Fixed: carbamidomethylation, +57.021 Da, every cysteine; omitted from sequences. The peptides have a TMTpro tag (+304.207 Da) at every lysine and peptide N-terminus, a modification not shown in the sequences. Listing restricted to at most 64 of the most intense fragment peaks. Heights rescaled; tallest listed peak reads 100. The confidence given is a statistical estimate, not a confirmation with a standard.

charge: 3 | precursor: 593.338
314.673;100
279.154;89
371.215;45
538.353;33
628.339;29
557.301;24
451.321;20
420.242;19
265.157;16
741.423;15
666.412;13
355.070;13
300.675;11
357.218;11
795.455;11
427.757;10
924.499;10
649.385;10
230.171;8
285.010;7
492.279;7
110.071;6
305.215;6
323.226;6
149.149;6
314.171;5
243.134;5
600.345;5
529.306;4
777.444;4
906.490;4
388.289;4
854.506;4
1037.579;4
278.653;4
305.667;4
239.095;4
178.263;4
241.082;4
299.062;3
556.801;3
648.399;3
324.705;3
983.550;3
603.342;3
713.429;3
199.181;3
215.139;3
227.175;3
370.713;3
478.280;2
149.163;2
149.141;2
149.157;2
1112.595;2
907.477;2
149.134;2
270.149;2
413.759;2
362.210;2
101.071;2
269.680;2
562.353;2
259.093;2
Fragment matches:
451.321: y1
538.353: y2
269.680: y2²⁺
666.412: y3
795.455: y4
924.499: y5
1037.579: y6
420.242: b1
557.301: b2
279.154: b2²⁺
628.339: b3
314.673: b3²⁺
741.423: b4
371.215: b4²⁺
854.506: b5
427.757: b5²⁺
983.550: b6
492.279: b6²⁺
1112.595: b7
556.801: b7²⁺
648.399: y3-H2O
649.385: y3-NH3
324.705: y3-H2O²⁺
777.444: y4-H2O
906.490: y5-H2O
907.477: y5-NH3
270.149: b2-H2O²⁺
305.667: b3-H2O²⁺
362.210: b4-H2O²⁺
529.306: a2
600.345: a3
713.429: a4
199.181: internal-LL-CO
215.139: internal-LE-CO
227.175: internal-LL
241.082: internal-EE-H2O
243.134: internal-LE
259.093: internal-EE
101.071: Imm-Q
110.071: Imm-H
305.215: whole tag
Possible sequences:
1. DHALLEEQSK	almost certain
Mods: only the fixed ones; Theoretical neutral mass: 1776.9867 Da; Intensity explained: 81%; Cleavages seen: 9 of 9; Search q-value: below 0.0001; Protein match: Alpha-actinin-4 (Actn4, P57780); Location: 635-644; Neutral mass: 1776.992 Da

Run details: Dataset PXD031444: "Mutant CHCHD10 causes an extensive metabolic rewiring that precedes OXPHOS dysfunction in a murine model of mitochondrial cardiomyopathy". The origin of the sample is Mus musculus. Digestion enzyme: trypsin. MS2 spectra: HCD, acquired on Orbitrap Fusion Lumos.